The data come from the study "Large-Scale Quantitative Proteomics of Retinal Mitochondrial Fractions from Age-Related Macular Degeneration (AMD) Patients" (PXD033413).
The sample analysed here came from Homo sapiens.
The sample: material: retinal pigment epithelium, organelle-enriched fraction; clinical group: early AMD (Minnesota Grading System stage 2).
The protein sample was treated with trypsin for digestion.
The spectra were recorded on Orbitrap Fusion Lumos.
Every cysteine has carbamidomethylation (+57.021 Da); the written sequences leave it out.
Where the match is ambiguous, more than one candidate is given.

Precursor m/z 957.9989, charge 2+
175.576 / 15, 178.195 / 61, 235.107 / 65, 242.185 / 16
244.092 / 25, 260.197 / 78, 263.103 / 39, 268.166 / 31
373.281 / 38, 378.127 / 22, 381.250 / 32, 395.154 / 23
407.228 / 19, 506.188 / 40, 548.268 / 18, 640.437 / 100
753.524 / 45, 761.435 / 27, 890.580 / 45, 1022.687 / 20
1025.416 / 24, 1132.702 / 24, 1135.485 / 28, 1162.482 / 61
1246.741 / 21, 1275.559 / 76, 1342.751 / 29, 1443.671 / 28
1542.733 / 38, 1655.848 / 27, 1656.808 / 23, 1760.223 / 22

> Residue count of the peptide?
The peptide is 16 residues long.

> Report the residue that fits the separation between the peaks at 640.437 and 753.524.
Observed difference: 113.087. Matching residue: leucine or isoleucine (L/I). Residue mass: 113.084.

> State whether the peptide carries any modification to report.
None to report.

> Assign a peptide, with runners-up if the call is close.
DFDQYNELHLPAVILK
Assignment confidence: 0.99

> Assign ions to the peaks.
y6 = 640.437, y2 = 260.197, b10 = 1275.559, a2 = 235.107, b9 = 1162.482, y7 = 753.524, y8 = 890.580, b4 = 506.188, b2 = 263.103, b13 = 1542.733, y3 = 373.281, int(LPAV) = 381.250, int(PAV) = 268.166, b12 = 1443.671, int(DQ) = 244.092, y10 = 1132.702, b8 = 1025.416, b3 = 378.127, y11 = 1246.741, y2-H2O = 242.185

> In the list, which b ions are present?
b2, b3, b4, b8, b9, b10, b12 and b13.